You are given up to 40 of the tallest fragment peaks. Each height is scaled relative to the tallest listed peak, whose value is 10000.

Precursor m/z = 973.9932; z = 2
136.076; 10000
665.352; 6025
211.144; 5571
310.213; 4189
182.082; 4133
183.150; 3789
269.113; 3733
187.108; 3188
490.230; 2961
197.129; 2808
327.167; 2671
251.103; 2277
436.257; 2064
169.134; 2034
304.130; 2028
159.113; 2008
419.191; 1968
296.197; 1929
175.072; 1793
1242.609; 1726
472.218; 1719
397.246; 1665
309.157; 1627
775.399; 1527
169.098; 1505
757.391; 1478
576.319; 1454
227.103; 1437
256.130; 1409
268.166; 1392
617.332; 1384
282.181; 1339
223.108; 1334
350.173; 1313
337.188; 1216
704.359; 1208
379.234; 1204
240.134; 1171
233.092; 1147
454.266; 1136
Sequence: SVYSAPVVSAYSAPIVSSY
Estimated confidence: 90%
Modifications: none; Formula: C90H135N19O29; Monoisotopic mass: 1945.9673 Da; Mass error: +2.3 ppm; Cleavages seen: 6 of 18; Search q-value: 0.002; Measured neutral mass: 1945.972 Da; Residues whose order the peaks leave open: S1-V2, S4-V7, V8-A13, P14-S17
Fragment ions: y1 at 182.082 | y2 at 269.113 | y6 at 665.352 | b2 at 187.108 | b3 at 350.173 | b7 at 704.359 | y2-18 at 251.103 | b2-18 at 169.098 | b4-18 at 419.191 | b5-18 at 490.230 | a2 at 159.113 | int PV-28 at 169.134 | int SS at 175.072 | int PI-28 at 183.150 | int PV at 197.129 | int PI at 211.144 | int SAP at 256.130 | int APV at 268.166 | int API at 282.181 | int PVV at 296.197 | int PIV at 310.213 | int PIVS at 397.246 | int PVVSA at 454.266 | int PVVSAY at 617.332 | Y immonium at 136.076

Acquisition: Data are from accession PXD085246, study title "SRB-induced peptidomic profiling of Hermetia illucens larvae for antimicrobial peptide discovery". The material is from Hermetia illucens. The sample: material: whole larvae; time: fifth-instar larvae, 24 h after challenge; treatment: untreated control; extract: 8 M urea lysate, ultrafiltration filtrate (peptides). Prep note: protease digestion skipped. The spectra come from Q Exactive HF-X, and fragmentation was by HCD.